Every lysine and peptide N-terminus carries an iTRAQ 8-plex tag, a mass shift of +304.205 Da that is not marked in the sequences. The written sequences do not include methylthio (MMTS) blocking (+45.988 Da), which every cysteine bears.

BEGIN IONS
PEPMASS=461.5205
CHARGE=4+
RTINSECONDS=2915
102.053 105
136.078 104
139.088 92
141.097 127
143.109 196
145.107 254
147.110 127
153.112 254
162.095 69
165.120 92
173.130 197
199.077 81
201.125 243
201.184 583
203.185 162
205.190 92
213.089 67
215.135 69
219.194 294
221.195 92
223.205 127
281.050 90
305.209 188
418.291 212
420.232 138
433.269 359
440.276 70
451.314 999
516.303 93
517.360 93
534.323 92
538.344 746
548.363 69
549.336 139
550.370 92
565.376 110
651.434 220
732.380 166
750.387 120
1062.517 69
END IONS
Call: QTESLESLLSK, almost certain
Elemental formula: C66[13C]14H139N19[15N]2O27 | Calculated mass: 1842.0560 Da | Mass error: -1.7 ppm | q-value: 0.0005 | Measured neutral mass: 1842.053 Da | Residues the ladder does not order: E3-S4, L5-L8
Fragment annotation:
- 451.314: y1
- 538.344: y2
- 433.269: b1
- 651.434: y3
- 305.209: whole tag
- 732.380: b4-H2O
- 750.387: b4
- 102.053: imm. E
- 516.303: b2-H2O
- 534.323: b2
- 1062.517: b7-NH3

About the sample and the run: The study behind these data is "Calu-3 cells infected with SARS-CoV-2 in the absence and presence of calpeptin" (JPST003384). Sample from Homo sapiens. The study examines how the proteome of the human lung adenocarcinoma cell line Calu-3 changes on SARS-CoV-2 infection. Infection was done with and without calpeptin, a cysteine protease inhibitor that acts on the viral protease Mpro and on host cathepsin L and calpain. Each sample was fractionated, apparently by cation exchange, and the fractions were analysed by LC-MS/MS. Conditions of this sample: strain: Calu-3; material: cells. Protein cleavage by trypsin. Recorded on TripleTOF 5600.